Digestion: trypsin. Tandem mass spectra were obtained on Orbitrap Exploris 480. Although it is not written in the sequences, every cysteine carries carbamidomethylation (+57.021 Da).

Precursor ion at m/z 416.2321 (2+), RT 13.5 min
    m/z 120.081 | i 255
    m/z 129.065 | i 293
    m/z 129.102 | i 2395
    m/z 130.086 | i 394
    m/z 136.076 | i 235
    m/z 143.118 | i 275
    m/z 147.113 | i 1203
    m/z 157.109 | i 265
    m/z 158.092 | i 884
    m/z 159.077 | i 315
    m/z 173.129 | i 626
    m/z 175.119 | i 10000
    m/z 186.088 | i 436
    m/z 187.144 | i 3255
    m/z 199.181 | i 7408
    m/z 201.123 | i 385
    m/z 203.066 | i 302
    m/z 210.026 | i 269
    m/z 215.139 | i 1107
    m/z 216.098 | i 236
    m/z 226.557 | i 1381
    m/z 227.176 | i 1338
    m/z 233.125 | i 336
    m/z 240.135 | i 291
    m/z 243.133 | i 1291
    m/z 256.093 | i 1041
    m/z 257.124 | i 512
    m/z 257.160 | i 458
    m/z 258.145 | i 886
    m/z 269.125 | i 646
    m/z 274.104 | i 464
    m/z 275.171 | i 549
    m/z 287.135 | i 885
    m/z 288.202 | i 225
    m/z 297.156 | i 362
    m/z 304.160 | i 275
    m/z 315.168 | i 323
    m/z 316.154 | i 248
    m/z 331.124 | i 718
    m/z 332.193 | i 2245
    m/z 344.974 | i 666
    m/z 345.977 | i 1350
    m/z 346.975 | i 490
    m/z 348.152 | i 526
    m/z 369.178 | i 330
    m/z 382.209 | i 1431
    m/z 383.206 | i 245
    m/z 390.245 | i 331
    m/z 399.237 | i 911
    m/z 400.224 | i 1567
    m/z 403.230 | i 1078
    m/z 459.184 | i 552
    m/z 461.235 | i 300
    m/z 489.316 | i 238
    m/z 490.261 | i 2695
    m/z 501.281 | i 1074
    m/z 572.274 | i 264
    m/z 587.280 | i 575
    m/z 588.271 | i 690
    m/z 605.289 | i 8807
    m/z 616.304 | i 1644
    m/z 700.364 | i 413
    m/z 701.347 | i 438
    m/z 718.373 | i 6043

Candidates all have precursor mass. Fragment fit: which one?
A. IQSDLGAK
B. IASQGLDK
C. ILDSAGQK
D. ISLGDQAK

Candidate C. Matched b and y ions stand at 3 for A, 3 for B, 8 for C and 4 for D.

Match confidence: 99%
Annotation: 147.113 = y1, 275.171 = y2, 332.193 = y3, 403.230 = y4, 490.261 = y5, 605.289 = y6, 718.373 = y7, 227.176 = b2, 129.102 = y1-H2O, 130.086 = y1-NH3, 257.160 = y2-H2O, 258.145 = y2-NH3, 315.168 = y3-NH3, 587.280 = y6-H2O, 700.364 = y7-H2O, 701.347 = y7-NH3, 199.181 = a2, 129.065 = AG internal, 158.092 = GQ-CO internal, 159.077 = SA internal, 186.088 = GQ internal, 203.066 = DS internal, 216.098 = SAG internal, 256.093 = DSA-H2O internal, 257.124 = AGQ internal, 274.104 = DSA internal, 331.124 = DSAG internal